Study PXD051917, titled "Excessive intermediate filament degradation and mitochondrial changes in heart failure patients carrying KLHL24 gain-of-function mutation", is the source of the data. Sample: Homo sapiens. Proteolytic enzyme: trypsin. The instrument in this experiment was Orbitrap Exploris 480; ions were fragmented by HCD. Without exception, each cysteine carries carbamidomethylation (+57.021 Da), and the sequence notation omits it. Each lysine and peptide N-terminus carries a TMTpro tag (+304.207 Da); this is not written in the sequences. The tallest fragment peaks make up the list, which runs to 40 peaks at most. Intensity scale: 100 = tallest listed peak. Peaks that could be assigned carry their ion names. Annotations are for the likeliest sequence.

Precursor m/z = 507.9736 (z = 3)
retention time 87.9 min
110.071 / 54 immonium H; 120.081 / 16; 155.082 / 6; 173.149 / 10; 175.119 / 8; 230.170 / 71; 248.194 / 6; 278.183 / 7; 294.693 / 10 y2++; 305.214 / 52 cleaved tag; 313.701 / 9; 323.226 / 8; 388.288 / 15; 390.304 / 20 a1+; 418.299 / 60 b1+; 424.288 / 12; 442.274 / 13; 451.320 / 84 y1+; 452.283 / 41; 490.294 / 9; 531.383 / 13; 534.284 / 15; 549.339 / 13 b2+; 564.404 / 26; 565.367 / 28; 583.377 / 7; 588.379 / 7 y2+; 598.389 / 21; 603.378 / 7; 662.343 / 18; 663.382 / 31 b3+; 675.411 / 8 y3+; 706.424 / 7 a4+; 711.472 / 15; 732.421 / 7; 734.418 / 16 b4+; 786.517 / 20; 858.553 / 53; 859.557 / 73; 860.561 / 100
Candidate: IMNALSHK
Conf.: very high
PTMs: only the fixed ones
Precursor mass error: -0.3 ppm
Share of listed intensity explained: 36%
From protein: Nesprin-1 (SYNE1, Q8NF91)
Position in protein: 4940-4947
Measured neutral mass: 1520.899 Da
Residues the ladder does not order: none